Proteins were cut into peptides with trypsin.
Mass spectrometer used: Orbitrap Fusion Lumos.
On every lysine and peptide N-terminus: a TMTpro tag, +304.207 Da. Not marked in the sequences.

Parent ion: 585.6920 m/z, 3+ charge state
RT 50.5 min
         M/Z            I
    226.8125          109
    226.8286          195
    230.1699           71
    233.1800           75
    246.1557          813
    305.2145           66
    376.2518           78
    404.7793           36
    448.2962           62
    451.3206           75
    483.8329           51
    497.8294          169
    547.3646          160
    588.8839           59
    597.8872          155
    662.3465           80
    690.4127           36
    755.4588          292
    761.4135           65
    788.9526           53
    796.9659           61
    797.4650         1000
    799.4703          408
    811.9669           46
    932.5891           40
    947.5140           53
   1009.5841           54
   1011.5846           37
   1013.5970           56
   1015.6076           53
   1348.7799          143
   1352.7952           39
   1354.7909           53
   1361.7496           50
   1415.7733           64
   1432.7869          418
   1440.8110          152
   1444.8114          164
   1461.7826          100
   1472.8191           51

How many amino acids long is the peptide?
Length: 11 residues.

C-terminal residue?
Arginine (R)

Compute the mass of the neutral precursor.
Multiplying (m/z − 1.00728) by 3 gives a neutral mass of 1754.054 Da.

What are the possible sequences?
AKSVVTISDAR (high)

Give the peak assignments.
* 246.1557 = y2
* 305.2145 = whole tag
* 376.2518 = b1
* 404.7793 = b2(2+)
* 448.2962 = b3(2+)
* 497.8294 = b4(2+)
* 547.3646 = b5(2+)
* 588.8839 = b6-18(2+)
* 597.8872 = b6(2+)
* 662.3465 = y6
* 690.4127 = y10(2+)
* 755.4588 = b9(2+)
* 761.4135 = y7
* 947.5140 = y9

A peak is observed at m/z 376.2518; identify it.
That peak, m/z 376.2518, is b1: the first residue (A), charge 1+.

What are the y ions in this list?
y2, y6, y7, y9 and y10.